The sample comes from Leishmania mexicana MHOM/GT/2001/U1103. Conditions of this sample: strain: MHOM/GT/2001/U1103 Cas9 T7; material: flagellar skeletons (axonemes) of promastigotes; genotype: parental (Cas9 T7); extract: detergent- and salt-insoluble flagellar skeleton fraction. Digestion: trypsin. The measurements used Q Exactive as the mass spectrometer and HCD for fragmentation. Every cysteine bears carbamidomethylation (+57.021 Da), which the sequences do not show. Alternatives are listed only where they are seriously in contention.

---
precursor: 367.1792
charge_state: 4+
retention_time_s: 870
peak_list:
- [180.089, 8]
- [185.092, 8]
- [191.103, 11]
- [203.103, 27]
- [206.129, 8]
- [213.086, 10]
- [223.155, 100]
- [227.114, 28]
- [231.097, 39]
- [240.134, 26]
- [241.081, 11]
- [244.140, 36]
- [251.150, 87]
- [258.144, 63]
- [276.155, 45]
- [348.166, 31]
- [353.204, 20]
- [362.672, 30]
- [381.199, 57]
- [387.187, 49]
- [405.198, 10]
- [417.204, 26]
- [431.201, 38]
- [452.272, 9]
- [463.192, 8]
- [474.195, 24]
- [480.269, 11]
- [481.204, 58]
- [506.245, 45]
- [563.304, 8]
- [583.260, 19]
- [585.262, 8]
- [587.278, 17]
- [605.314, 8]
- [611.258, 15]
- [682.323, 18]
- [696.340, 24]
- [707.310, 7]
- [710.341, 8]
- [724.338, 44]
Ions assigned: 276.16 y2 +EK, 405.20 y3 +E, 203.10 y3^2, 506.25 y4 +T, 605.31 y5 +V, 251.15 b2 +HL, 481.20 b4 +DD, 724.34 b6 +SR, 362.67 b6^2, 431.20 b7^2 +H, 258.14 y2-H2O, 387.19 y3-H2O, 348.17 b3-H2O, 463.19 b4-H2O, 707.31 b6-NH3, 223.16 a2, 696.34 a6, 213.09 int(TE-H2O), 231.10 int(TE), 244.14 int(SR), 381.20 int(SRH), 474.20 int(DDSR), 480.27 int(SRHV)
Shortlist:
  HLDDSRHVTEEK | good
Modified residues: none
Elemental formula: C60H96N20O23
Cleavages seen: 7 of 11
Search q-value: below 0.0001
Order not shown by the fragments: H1-L2, S5-R6, E11-K12